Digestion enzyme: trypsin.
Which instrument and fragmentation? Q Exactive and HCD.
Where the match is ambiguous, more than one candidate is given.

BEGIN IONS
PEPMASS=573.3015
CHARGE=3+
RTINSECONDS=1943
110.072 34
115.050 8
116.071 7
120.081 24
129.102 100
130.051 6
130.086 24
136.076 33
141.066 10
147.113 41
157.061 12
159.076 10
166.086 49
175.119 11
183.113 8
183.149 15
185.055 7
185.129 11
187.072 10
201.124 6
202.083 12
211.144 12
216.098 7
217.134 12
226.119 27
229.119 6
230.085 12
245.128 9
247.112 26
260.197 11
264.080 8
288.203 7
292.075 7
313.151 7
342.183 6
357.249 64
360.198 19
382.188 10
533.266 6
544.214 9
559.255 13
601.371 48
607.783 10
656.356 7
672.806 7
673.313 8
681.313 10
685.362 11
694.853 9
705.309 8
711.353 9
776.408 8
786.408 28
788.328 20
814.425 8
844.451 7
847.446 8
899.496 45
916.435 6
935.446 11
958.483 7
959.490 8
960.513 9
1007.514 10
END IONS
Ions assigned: 147.113 y1 +K, 260.197 y2 +L, 357.249 y3 +P, 601.371 y5 +PF, 844.451 y7 +QD, 1007.514 y8 +Y, 694.853 y11²⁺ +PFH, 202.083 b2 +SN, 711.353 b6, 559.255 b9²⁺ +YQD, 607.783 b10²⁺ +P, 681.313 b11²⁺ +F, 129.102 y1-H2O, 130.086 y1-NH3, 185.055 b2-NH3, 313.151 b3-NH3, 672.806 b11-NH3²⁺, 342.183 int. PFP, 382.188 int. PFH, 544.214 int. HYQD, 673.313 int. PFHYQ, 110.072 Imm-H, 120.081 Imm-F, 136.076 Imm-Y
Leading candidate: SNKPFHYQDPFPLK
Estimated confidence: highly likely
Also possible: none
Calculated monoisotopic mass: 1716.8624 Da; Precursor error: +11.8 ppm; Measured neutral mass: 1716.883 Da